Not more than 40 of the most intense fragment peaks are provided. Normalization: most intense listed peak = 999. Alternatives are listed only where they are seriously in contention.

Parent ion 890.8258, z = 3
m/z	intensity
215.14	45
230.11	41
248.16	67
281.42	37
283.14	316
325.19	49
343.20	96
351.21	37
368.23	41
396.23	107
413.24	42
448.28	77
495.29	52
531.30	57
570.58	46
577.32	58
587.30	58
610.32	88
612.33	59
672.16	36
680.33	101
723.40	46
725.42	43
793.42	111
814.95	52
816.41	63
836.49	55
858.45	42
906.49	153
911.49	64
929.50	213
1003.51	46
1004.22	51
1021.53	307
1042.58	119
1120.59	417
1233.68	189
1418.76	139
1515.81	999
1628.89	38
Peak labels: 1515.81 -> y14, 1120.59 -> y10, 283.14 -> int PGQ, 1021.53 -> y9, 929.50 -> b9, 1233.68 -> y11, 906.49 -> y8, 1418.76 -> y13, 1042.58 -> b10, 793.42 -> y7, 396.23 -> int IPGQ, 680.33 -> y6, 343.20 -> b3, 610.32 -> int PGQIVD, 448.28 -> y4, 248.16 -> y2, 911.49 -> b9-H2O, 612.33 -> b6-H2O, 577.32 -> y5, 814.95 -> y15^2, 495.29 -> int PGQIV, 325.19 -> b3-H2O, 1003.51 -> y9-H2O, 215.14 -> b2, 725.42 -> b7-H2O, 858.45 -> b8, 413.24 -> int IDAI, 230.11 -> int TQ, 1628.89 -> y15
Rank 1: ITQISSIDAIIPGQIVDLLCESITK
Match probability: 0.99
PTMs: none
Molecular formula: C118H204N28O39S
Monoisotopic mass: 2669.4561 Da
Precursor mass error: -0.2 ppm
Backbone bonds with an ion: 16 of 24
Species: Saccharomyces cerevisiae
Residues the ladder does not order: I1-T2, I4-D8, G13-Q14, S22-I23, T24-K25

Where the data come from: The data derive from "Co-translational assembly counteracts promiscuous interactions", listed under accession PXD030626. Species sampled: Saccharomyces cerevisiae. Recorded for this sample: material: affinity pull-down eluate. For digestion, trypsin was used. Measurements were performed with Orbitrap Fusion Lumos as the instrument. Processing: isotope clusters collapsed and converted to charge 1; other peaks left as measured.